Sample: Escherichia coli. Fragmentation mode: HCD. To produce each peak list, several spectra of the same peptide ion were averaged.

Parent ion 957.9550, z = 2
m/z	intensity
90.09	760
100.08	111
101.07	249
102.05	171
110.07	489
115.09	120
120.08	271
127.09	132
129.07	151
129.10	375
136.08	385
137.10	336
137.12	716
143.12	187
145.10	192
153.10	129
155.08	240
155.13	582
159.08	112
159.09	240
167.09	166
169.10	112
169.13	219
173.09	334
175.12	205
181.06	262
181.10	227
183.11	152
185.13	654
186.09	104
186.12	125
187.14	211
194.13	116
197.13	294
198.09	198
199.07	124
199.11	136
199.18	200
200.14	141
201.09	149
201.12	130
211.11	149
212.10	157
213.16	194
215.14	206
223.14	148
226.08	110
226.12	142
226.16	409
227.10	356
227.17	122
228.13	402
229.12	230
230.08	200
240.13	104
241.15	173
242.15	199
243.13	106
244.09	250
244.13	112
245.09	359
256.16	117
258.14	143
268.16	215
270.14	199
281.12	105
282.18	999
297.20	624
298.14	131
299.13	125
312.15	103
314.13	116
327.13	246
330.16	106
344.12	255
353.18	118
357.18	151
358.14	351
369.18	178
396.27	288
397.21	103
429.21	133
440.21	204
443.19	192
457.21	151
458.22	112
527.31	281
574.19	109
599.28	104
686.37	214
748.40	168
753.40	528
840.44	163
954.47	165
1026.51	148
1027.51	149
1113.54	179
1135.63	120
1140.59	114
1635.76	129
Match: ATIDGLENM[Oxidation]NSPEMVAAK[Label:13C(6)15N(2)], almost certain, 99%
Modified residues: oxidation on M9 and a heavy SILAC label on K18 | Chemical formula: C72[13C]6H131N19[15N]2O30S2 | Theoretical neutral mass: 1913.8954 Da | Protein: Small ribosomal subunit protein uS5 (rpsE, P0A7W1) | Protein positions: 139-156 | Taxon: Escherichia coli | Residues the ladder does not order: A1-T2, I3-G5, L6-M9, P12-E13
Matched peaks: 102.05: E immonium; 137.12: y1-H2O; 145.10: a2; 155.08: b2-H2O; 155.13: y1; 173.09: b2; 226.16: y2; 268.16: b3-H2O; 297.20: y3; 396.27: y4; 440.21: b5-H2O; 458.22: b5; 527.31: y5; 753.40: y7; 840.44: y8; 954.47: y9